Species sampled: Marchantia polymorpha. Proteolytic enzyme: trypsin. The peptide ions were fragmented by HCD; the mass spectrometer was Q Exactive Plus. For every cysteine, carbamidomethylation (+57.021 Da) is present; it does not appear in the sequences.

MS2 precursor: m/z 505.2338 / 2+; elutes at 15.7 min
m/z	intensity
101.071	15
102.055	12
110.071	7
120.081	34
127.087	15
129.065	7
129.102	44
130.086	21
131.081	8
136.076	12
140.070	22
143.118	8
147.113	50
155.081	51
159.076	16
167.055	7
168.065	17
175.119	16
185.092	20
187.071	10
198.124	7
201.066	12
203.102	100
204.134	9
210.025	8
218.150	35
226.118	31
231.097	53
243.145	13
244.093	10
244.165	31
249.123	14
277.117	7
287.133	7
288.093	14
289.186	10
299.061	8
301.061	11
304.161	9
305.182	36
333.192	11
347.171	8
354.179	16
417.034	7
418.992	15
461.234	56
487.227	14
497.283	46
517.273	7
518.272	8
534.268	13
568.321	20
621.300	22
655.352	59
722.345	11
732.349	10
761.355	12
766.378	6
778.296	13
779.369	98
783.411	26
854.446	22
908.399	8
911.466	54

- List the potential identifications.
  TEGTSGGSWK (confident)

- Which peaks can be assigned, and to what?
  147.113 is y1, 333.192 is y2, 534.268 is y5, 621.300 is y6, 722.345 is y7, 779.369 is y8, 231.097 is b2, 129.102 is y1-H2O, 130.086 is y1-NH3, 761.355 is y8-H2O, 203.102 is a2, 102.055 is imm E

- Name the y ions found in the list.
  y1, y2, y5, y6, y7 and y8.

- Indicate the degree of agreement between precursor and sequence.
  The mass error is +1.8 ppm, as the calculated m/z is 505.2329.